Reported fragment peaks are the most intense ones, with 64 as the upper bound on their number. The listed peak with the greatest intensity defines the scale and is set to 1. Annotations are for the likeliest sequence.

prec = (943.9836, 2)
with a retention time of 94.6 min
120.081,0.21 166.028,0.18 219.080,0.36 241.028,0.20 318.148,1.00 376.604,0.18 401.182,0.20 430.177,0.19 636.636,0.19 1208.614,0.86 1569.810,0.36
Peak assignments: 1569.810 y13, 318.148 b3 +M(ox)LG, 120.081 imm(F)
Match: M(ox)LGMYVPDRFALKSSR
Probability: 50%
Other contenders: MLGM(ox)YVPDRFALKSSR (prob. 10%)
The site of the modification is ambiguous.
Precursor neutral mass: 1885.953 Da

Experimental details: organism=Mus musculus. Sample conditions: strain: mHippoE-2; material: hippocampal cell line lysate; extract: RNA pulldown, streptavidin-agarose, biotin elution. Proteins were proteolysed with trypsin. Instrument used: Q Exactive HF.